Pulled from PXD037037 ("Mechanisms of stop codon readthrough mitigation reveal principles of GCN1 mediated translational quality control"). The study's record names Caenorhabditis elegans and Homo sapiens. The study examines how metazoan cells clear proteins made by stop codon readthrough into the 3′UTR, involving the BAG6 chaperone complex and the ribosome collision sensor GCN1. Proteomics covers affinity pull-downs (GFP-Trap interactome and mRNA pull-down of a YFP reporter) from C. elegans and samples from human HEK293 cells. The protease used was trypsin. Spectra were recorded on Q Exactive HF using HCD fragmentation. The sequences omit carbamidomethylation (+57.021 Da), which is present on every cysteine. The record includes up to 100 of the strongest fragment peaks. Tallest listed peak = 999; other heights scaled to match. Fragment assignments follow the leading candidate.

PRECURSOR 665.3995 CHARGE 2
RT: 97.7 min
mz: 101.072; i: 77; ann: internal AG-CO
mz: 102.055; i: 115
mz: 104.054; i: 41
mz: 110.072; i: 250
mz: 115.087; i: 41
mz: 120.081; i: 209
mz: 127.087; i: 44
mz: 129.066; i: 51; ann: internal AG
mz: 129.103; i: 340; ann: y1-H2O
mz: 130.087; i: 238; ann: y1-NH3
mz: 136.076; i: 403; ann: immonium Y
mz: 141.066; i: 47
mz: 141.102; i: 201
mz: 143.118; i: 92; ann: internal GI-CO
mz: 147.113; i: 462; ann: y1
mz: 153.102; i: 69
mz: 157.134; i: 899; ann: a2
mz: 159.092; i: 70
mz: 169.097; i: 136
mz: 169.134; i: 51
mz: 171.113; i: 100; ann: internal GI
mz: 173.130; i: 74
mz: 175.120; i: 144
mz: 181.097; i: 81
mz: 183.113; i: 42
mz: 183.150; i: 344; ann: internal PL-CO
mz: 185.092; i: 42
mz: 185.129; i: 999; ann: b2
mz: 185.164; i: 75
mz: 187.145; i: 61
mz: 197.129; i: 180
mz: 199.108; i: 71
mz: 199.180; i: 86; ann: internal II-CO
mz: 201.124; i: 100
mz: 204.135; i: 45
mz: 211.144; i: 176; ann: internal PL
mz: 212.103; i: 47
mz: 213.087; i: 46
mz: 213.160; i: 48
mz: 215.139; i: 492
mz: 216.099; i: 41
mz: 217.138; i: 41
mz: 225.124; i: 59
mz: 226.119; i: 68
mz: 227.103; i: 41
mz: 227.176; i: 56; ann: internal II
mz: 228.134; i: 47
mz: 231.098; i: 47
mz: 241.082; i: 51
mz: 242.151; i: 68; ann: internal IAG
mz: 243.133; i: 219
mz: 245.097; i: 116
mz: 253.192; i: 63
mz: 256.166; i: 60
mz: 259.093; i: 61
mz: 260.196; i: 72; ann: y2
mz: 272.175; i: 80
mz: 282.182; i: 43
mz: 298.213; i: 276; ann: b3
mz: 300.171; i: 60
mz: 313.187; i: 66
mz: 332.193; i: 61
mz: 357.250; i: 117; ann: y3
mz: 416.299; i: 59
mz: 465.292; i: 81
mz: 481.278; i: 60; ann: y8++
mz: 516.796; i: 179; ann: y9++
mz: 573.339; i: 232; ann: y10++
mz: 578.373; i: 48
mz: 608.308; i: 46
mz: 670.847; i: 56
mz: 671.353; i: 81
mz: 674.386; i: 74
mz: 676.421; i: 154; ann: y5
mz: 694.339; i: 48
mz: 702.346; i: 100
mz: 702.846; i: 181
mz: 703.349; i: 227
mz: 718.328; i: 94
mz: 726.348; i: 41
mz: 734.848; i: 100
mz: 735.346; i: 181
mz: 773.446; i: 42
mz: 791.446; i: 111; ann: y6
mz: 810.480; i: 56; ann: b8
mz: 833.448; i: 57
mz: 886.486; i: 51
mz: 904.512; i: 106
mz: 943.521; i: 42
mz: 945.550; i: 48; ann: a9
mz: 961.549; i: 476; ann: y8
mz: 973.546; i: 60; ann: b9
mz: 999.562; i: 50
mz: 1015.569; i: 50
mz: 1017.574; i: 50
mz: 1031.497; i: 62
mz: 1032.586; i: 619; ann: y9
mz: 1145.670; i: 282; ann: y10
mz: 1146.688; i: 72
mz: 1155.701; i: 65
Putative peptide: AIIAGIDRYPLK - 99%
Modifications: none; Monoisotopic mass: 1328.7816 Da; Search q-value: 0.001; Source protein: Large ribosomal subunit protein eL27 (rpl-27, P91914); Location: 41-52; Organism: Caenorhabditis elegans